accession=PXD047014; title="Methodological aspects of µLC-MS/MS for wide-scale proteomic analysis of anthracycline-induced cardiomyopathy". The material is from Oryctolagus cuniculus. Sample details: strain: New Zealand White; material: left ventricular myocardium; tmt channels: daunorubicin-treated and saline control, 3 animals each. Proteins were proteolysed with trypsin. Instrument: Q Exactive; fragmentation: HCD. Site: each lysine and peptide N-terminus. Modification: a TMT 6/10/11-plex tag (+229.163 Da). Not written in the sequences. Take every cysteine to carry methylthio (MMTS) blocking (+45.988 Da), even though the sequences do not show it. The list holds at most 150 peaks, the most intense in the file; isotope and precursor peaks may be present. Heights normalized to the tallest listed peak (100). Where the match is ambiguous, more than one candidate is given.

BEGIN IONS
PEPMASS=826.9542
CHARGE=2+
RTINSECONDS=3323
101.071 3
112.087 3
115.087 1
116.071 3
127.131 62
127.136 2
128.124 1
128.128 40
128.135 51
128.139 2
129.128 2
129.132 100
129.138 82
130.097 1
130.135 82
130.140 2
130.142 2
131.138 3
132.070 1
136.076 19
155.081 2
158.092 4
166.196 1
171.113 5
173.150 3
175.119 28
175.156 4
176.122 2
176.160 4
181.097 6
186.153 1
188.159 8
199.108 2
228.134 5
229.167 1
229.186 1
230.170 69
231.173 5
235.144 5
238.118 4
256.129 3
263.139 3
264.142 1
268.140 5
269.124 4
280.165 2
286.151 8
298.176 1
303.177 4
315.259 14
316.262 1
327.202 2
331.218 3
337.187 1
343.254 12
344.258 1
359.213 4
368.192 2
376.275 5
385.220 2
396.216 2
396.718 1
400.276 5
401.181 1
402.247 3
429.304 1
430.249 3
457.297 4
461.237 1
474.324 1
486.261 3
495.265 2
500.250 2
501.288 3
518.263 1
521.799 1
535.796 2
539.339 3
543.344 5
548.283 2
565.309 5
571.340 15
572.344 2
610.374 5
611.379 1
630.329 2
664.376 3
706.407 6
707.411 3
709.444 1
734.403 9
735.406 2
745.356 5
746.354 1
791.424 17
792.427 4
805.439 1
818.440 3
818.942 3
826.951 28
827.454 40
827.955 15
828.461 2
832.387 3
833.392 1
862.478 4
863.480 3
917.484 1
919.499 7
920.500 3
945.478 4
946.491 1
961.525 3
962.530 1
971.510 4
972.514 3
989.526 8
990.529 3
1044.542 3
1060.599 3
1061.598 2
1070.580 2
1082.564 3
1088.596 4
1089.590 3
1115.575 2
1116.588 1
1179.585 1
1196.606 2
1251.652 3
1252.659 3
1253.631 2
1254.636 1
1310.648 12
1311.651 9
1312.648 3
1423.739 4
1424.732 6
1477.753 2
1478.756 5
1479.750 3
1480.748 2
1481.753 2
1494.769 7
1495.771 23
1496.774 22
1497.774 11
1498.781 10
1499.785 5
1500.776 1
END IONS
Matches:
1. LGGNYGPTVYVQR	99%
Modifications: only the fixed ones | Formula: C72[13C]4H118N19[15N]O21 | Theoretical neutral mass: 1651.8885 Da | Matched intensity: 80% | Backbone bonds with an ion: 11 of 12 | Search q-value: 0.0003 | Organism: Oryctolagus cuniculus
Fragment ions:
129.132 reporter ion
130.135 reporter ion
129.138 reporter ion
230.170 whole tag
127.131 reporter ion
128.135 reporter ion
128.128 reporter ion
827.454 parent^2 13C
175.119 y1
826.951 parent^2
136.076 imm. Y
791.424 b6
827.955 parent^2 13C2
571.340 b4
315.259 a1
343.254 b1
1310.648 y12
734.403 b5
1311.651 y12 13C
286.151 y2-17
989.526 b8
919.499 y8
706.407 a5
181.097 internal PT-18
400.276 b2
231.173 whole tag 13C
171.113 internal PT-28
543.344 a4
228.134 internal VQ
565.309 y4
235.144 internal VY-28
1088.596 b9
238.118 internal GPT-18
457.297 b3
792.427 b6 13C
303.177 y2
158.092 y1-17
971.510 b8-18
862.478 y7
112.087 imm. R-17
664.376 y5
1089.590 b9 13C
920.500 y8 13C
990.529 b8 13C
402.247 y3
1060.599 a9
1251.652 b10
256.129 internal GPT
263.139 internal VY
818.942 parent-17^2 13C
131.138 reporter ion
101.071 imm. Q
1082.564 y9
961.525 a8
1252.659 b10 13C
1312.648 y12 13C2
707.411 a5 13C
972.514 b8-18 13C
818.440 parent-17^2
863.480 y7 13C
1253.631 y11
385.220 y3-17
548.283 y4-17
572.344 b4 13C
280.165 internal PTV-18
1196.606 y10
1070.580 b9-18
129.128 reporter ion
130.140 reporter ion
1061.598 a9 13C
828.461 parent^2 13C3
176.122 y1 13C
199.108 internal PT
735.406 b5 13C
127.136 reporter ion
128.139 reporter ion
155.081 internal GP
130.142 reporter ion
316.262 a1 13C
1179.585 y10-17
298.176 internal PTV
429.304 a3
344.258 b1 13C
1254.636 y11 13C
128.124 reporter ion
461.237 internal PTVY
962.530 a8 13C